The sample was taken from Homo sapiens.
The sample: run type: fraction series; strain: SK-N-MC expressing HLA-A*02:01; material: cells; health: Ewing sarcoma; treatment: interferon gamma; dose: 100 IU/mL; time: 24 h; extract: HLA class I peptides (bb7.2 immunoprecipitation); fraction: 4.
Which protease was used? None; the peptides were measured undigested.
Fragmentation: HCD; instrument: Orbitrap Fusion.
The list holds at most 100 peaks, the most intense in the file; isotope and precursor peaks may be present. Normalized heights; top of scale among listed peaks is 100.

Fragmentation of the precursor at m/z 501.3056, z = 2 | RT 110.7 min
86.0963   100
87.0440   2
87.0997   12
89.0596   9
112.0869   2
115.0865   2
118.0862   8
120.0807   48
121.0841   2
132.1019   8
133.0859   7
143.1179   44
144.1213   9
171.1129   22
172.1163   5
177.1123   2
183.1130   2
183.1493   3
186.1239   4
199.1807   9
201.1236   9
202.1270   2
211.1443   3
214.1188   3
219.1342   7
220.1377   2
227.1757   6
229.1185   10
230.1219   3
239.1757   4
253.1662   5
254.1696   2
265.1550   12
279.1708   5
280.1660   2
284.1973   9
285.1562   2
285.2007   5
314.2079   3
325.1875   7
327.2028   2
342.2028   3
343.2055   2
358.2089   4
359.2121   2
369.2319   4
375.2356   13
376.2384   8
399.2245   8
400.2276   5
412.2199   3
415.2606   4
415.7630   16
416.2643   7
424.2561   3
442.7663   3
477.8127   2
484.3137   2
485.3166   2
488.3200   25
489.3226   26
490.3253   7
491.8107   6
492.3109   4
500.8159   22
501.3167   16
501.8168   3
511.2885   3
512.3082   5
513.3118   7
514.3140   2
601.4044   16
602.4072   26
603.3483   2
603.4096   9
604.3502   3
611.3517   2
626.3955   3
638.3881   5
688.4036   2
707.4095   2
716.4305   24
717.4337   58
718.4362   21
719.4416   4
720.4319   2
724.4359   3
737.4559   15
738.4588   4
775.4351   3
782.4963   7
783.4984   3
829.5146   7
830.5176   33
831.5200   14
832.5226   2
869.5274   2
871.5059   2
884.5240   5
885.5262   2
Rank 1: ILSPLNVFV
Probability: 99%
Calculated monoisotopic mass: 1000.5957 Da
Error: +0.9 ppm
Matched intensity: 28%
Cleavages seen: 5 of 8
Organism: Homo sapiens
Measured neutral mass: 1000.597 Da
Labelled peaks:
86.0963: Imm-L/I
87.0997: Imm-L/I 13C
118.0862: y1
120.0807: Imm-F
121.0841: Imm-F 13C
199.1807: a2
227.1757: b2
265.1550: y2
314.2079: b3
325.1875: int PLN
327.2028: int LNV
412.2199: int SPLN
424.2561: int PLNV
638.3881: b6
688.4036: y6
720.4319: b7-NH3
737.4559: b7
738.4588: b7 13C
775.4351: y7
884.5240: b8
885.5262: b8 13C